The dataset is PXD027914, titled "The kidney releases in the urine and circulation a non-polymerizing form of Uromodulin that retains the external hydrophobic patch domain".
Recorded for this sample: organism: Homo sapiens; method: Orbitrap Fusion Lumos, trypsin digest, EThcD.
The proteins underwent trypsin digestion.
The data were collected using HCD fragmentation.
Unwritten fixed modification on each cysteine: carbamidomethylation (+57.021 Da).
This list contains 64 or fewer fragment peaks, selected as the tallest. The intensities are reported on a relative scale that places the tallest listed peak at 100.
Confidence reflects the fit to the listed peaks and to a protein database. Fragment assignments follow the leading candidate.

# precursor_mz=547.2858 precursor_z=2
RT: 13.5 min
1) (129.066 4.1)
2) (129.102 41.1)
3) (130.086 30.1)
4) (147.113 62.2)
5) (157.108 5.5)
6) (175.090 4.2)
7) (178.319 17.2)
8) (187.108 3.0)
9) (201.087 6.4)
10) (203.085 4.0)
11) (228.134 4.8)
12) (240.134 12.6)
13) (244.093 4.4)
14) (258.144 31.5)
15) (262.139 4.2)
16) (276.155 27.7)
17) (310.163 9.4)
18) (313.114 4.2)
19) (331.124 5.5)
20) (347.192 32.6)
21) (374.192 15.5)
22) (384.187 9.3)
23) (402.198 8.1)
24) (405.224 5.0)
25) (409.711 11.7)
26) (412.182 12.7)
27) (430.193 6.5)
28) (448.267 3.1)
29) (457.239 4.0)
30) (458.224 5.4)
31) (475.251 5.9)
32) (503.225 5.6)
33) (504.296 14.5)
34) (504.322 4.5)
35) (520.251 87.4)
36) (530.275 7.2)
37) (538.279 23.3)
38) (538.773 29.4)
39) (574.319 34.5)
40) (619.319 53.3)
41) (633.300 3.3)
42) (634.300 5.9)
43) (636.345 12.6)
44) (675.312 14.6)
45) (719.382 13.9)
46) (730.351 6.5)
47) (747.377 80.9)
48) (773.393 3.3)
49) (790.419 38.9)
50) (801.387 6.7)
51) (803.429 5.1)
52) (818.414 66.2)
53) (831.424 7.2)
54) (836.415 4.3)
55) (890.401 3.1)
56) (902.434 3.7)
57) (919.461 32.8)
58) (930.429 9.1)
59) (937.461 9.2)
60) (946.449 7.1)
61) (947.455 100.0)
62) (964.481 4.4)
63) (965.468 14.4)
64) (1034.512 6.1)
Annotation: 147.113 y(1)+ | 276.155 y(2)+ | 347.192 y(3)+ | 475.251 y(4)+ | 574.319 y(5)+ | 836.415 y(7)+ | 937.461 y(8)+ | 405.224 b(3)+ | 520.251 b(4)+ | 619.319 b(5)+ | 310.163 b(5)++ | 747.377 b(6)+ | 374.192 b(6)++ | 818.414 b(7)+ | 409.711 b(7)++ | 947.455 b(8)+ | 129.102 y(1)-H2O+ | 130.086 y(1)-NH3+ | 258.144 y(2)-H2O+ | 457.239 y(4)-H2O+ | 458.224 y(4)-NH3+ | 503.225 b(4)-NH3+ | 730.351 b(6)-NH3+ | 801.387 b(7)-NH3+ | 930.429 b(8)-NH3+ | 719.382 a(6)+ | 790.419 a(7)+ | 919.461 a(8)+ | 538.279 precursor-H2O++ | 538.773 precursor-NH3++ | 201.087 int AE | 228.134 int VQ
Interpretation: RTFDVQAEK
P(correct): 99%
Elemental formula: C47H76N14O16
Calculated monoisotopic mass: 1092.5564 Da
Bond coverage: 8 of 8
Measured neutral mass: 1092.557 Da
Order taken from the database: none